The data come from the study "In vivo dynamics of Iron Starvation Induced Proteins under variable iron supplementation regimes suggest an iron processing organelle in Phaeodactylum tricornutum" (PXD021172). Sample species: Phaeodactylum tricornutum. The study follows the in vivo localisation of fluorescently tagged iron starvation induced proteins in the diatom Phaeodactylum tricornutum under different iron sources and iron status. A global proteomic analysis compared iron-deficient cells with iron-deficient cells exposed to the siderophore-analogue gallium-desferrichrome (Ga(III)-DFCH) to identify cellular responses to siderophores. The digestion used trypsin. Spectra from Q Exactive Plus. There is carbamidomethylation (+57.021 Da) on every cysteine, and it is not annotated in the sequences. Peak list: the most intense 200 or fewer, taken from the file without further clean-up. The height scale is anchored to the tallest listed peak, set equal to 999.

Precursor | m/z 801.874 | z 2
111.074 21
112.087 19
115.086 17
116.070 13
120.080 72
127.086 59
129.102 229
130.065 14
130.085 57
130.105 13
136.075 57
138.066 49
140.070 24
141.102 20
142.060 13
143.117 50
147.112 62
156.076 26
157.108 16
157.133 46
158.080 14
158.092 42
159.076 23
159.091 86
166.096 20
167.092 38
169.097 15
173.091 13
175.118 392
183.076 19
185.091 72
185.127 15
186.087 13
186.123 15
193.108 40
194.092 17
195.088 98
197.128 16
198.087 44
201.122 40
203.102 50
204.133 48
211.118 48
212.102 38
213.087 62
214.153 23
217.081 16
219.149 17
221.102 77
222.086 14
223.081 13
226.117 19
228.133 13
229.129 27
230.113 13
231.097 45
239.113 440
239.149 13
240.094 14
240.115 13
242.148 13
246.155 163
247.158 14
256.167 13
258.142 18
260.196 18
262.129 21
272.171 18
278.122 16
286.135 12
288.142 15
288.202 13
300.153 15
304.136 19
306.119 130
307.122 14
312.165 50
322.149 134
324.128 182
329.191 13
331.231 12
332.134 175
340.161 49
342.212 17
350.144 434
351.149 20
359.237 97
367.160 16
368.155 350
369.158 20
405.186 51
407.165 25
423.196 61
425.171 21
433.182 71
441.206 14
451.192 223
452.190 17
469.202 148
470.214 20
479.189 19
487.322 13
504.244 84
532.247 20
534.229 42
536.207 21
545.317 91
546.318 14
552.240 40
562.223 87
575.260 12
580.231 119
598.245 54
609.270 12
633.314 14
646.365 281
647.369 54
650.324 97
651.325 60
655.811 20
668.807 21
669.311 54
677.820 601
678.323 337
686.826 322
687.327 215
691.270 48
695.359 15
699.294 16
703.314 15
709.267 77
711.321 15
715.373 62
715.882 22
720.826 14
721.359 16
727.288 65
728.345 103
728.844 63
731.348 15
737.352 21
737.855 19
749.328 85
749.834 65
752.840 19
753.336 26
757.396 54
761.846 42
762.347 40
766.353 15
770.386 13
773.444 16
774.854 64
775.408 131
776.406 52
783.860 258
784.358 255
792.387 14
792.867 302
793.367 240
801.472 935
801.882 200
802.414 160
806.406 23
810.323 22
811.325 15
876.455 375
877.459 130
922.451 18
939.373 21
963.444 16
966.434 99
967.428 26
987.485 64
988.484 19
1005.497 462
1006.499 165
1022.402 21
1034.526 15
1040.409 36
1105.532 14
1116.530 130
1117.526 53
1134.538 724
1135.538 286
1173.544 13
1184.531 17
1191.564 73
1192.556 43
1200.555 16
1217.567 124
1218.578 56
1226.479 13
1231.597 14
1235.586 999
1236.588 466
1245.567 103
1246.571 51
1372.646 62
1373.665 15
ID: ETHTEETETWIAR
Chance of being right: 99%
Alternative assignments: none
Modified residues: none
Elemental formula: C68H103N19O26
Calculated mass: 1601.7322 Da
Residues the ladder does not order: none
Identified fragments: 1235.586 -> y10, 1134.538 -> y9, 677.820 -> y11-H2O^2, 1236.588 -> y10 13C, 1005.497 -> y8, 239.113 -> internal-TH, 350.144 -> b3-H2O, 175.118 -> y1, 876.455 -> y7, 368.155 -> b3, 678.323 -> y11-H2O^2 13C, 686.826 -> y11^2, 792.867 -> parent-H2O^2, 1135.538 -> y9 13C, 646.365 -> y5, 793.367 -> parent-H2O^2 13C, 451.192 -> b4-H2O, 687.327 -> y11^2 13C, 1006.499 -> y8 13C, 246.155 -> y2, 469.202 -> b4, 775.408 -> y6, 877.459 -> y7 13C, 1116.530 -> y9-H2O, 1217.567 -> y10-H2O, 580.231 -> b5-H2O, 728.345 -> y12-H2O^2, 359.237 -> y3, 545.317 -> y4, 159.091 -> imm W, 221.102 -> internal-TH-H2O, 727.288 -> b6, 987.485 -> y8-H2O, 728.844 -> y12-H2O^2 13C, 213.087 -> b2-H2O, 1372.646 -> y11, 1218.578 -> y10-H2O 13C, 598.245 -> b5, 757.396 -> y6-H2O, 647.369 -> y5 13C, 1117.526 -> y9-H2O 13C, 776.406 -> y6 13C, 203.102 -> a2, 340.161 -> a3, 211.118 -> internal-TH-CO, 157.133 -> internal-IA-CO, 231.097 -> b2, 158.092 -> y1-NH3, 1040.409 -> b9-H2O, 229.129 -> y2-NH3, 810.323 -> b7-H2O, 939.373 -> b8-H2O, 737.352 -> y12^2, 369.158 -> b3 13C, 351.149 -> b3-H2O 13C, 737.855 -> y12^2 13C, 988.484 -> y8-H2O 13C, 112.087 -> imm R-NH3, 479.189 -> b8^2, 342.212 -> y3-NH3, 699.294 -> a6, 157.108 -> y1-H2O, 811.325 -> b7-H2O 13C, 185.127 -> internal-IA, 546.318 -> y4 13C, 441.206 -> a4, 247.158 -> y2 13C, 240.115 -> internal-TH 13C